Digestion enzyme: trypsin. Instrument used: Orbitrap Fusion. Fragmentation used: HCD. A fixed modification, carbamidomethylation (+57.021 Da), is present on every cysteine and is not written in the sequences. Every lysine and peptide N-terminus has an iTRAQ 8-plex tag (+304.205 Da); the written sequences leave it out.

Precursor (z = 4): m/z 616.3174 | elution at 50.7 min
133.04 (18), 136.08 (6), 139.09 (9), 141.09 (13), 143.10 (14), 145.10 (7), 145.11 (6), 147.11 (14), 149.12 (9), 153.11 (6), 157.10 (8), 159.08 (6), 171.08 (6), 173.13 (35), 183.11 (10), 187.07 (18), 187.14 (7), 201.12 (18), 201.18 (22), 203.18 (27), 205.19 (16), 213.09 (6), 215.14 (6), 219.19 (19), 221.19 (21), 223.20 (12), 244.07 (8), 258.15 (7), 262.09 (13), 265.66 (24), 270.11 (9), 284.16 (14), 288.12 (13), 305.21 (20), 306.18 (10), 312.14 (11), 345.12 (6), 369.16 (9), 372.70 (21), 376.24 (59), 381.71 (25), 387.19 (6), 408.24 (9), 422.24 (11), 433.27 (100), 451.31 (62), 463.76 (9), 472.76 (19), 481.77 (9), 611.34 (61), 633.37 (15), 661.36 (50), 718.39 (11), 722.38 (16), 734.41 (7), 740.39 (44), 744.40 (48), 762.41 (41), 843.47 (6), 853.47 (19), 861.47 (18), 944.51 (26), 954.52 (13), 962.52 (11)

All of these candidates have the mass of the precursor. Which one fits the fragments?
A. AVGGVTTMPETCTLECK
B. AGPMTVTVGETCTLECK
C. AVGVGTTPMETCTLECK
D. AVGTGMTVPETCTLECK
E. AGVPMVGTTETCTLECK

B; AGPMTVTVGETCTLECK.

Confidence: almost certain, 99%
Ion assignments:
- y1, 451.31
- y2, 611.34
- y2++, 306.18
- y3, 740.39
- y4, 853.47
- y5, 954.52
- b1, 376.24
- b2, 433.27
- b4, 661.36
- b5, 762.41
- b6, 861.47
- b7, 962.52
- y3-H2O, 722.38
- b5-H2O, 744.40
- b6-H2O, 843.47
- b7-H2O, 944.51
- a4, 633.37
- a5, 734.41
- int. VG, 157.10
- int. TV-CO, 173.13
- int. TV-H2O, 183.11
- int. GE, 187.07
- int. TV, 201.12
- int. TC-H2O, 244.07
- int. TVG, 258.15
- int. TC, 262.09
- int. GET-H2O, 270.11
- int. GET, 288.12
- int. TVGE, 387.19
- imm. C(cam), 133.04